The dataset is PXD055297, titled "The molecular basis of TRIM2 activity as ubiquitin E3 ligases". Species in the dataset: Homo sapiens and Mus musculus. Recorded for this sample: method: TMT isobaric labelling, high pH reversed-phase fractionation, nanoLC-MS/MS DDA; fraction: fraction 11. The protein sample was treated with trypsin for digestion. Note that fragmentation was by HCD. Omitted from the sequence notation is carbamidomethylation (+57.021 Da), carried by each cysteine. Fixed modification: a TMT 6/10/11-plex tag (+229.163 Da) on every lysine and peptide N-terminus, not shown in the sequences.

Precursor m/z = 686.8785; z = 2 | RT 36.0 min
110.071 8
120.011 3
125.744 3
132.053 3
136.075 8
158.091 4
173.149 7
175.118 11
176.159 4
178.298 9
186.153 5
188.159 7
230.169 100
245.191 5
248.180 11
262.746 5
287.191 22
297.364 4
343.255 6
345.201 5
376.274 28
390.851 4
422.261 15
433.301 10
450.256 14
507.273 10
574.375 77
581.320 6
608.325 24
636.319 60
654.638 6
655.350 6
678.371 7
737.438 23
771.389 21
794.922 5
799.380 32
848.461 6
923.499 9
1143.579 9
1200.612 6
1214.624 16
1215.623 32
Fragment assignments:
376.274,y1 +K
574.375,y3 +PT
737.438,y4 +Y
923.499,y6 +GE
287.191,b1 +G
450.256,b2 +Y
507.273,b3 +G
636.319,b4 +E
799.380,b5 +Y
848.461,y5-H2O
422.261,a2
608.325,a4
771.389,a5
678.371,prec-NH3++
136.075,imm(Y)
230.169,cleaved tag
Proposed sequence: GYGEYPTK [almost certain]
Modifications: only the fixed ones
Formula: C58[13C]8H99N11[15N]2O18
Calculated monoisotopic mass: 1371.7440 Da
Neutral mass: 1371.742 Da
Stretches of unproven order: P6-T7